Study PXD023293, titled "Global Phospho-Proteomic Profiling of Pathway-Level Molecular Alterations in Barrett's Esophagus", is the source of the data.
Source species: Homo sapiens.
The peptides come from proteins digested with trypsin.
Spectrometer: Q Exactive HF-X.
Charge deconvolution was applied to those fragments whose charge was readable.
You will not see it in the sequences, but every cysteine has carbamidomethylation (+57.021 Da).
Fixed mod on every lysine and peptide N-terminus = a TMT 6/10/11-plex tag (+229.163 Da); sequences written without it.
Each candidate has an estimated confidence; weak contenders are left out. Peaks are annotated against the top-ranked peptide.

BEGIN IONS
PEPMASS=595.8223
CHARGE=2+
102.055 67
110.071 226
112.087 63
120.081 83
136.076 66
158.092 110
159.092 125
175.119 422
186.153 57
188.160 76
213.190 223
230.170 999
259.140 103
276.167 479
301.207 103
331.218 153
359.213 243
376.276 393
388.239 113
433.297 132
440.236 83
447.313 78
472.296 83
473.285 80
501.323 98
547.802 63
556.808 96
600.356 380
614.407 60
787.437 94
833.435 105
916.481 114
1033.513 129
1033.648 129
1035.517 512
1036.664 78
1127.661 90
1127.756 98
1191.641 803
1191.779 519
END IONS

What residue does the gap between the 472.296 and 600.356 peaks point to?
A difference of 128.060 is observed; it matches glutamine (Q), residue mass 128.059.

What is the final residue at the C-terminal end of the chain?
R = arginine.

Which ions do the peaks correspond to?
102.055: imm. E
112.087: imm. R-NH3
158.092: y1-NH3
159.092: imm. W
175.119: y1
230.170: cleaved tag
259.140: y2-NH3
276.167: y2
331.218: a1
359.213: b1
472.296: b2
600.356: b3

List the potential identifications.
* EIQWETR (fairly confident)

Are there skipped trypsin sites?
No, none.

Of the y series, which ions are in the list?
y1 and y2.